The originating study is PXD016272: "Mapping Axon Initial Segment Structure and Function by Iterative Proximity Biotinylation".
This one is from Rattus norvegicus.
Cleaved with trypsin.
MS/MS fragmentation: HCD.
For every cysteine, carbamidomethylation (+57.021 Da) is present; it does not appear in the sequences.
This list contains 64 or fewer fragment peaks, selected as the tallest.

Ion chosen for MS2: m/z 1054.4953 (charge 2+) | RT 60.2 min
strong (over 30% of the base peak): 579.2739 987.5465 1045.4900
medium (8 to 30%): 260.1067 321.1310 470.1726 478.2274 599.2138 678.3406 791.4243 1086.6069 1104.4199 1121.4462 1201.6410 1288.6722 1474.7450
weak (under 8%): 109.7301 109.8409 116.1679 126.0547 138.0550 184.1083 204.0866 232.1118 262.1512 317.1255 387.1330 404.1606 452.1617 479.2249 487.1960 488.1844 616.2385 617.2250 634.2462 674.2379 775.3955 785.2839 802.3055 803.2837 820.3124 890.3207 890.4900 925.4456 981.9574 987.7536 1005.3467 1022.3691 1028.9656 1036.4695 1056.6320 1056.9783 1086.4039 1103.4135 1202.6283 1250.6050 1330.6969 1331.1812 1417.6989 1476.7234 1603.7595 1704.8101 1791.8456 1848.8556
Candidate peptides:
* QMGSTEGESDVPVLVTSESR: 99%
Mods: none
Precursor error: +1.0 ppm
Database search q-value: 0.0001
Precursor neutral mass: 2106.976 Da
Labelled peaks: 232.1118 (a2+); 260.1067 (b2+); 262.1512 (y2+); 317.1255 (b3+); 387.1330 (b4-NH3+); 404.1606 (b4+); 478.2274 (y4+); 487.1960 (b5-H2O+); 488.1844 (b5-NH3+); 579.2739 (y5+); 616.2385 (b6-H2O+); 617.2250 (b6-NH3+); 634.2462 (b6+); 674.2379 (b7-NH3+); 678.3406 (y6+); 791.4243 (y7+); 802.3055 (b8-H2O+); 803.2837 (b8-NH3+); 820.3124 (b8+); 890.3207 (b9-NH3+); 890.4900 (y8+); 981.9574 (y19-NH3++); 987.5465 (y9+); 1005.3467 (b10-NH3+); 1022.3691 (b10+); 1045.4900 (prec-H2O++); 1086.6069 (y10+); 1103.4135 (b11-H2O+); 1104.4199 (b11-NH3+); 1121.4462 (b11+); 1201.6410 (y11+); 1288.6722 (y12+); 1417.6989 (y13+); 1474.7450 (y14+); 1603.7595 (y15+); 1704.8101 (y16+); 1791.8456 (y17+); 1848.8556 (y18+)